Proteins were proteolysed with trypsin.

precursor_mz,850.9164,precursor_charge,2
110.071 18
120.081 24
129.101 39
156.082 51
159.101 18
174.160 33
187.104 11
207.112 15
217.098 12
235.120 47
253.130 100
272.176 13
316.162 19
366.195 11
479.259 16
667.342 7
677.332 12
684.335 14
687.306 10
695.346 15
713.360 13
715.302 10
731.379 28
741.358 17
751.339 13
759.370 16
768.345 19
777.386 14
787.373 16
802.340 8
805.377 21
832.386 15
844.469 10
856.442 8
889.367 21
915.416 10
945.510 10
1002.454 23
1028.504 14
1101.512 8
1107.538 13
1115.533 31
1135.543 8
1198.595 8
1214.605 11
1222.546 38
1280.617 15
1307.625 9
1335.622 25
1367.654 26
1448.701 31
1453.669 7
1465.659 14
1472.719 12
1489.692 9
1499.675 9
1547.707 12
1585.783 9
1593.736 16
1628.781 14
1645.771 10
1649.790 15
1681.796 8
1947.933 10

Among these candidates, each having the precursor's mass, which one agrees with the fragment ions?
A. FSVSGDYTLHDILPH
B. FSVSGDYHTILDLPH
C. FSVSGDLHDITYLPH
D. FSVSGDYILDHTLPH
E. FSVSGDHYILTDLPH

A (FSVSGDYTLHDILPH). How many b and y ions match? 11 for A, 8 for B, 7 for C, 8 for D and 7 for E.

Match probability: 99%
Fragment ions: immonium H at 110.071; immonium F at 120.081; a2 at 207.112; b2-H2O at 217.098; y2-H2O at 235.120; y2 at 253.130; b3-H2O at 316.162; int. LHDI at 479.259; y12^2 at 684.335; y6-H2O at 713.360; y6 at 731.379; y14^2 at 777.386; y7 at 844.469; y8 at 945.510; b11 at 1222.546; y11 at 1280.617; a12 at 1307.625; b12 at 1335.622; y12 at 1367.654; b13 at 1448.701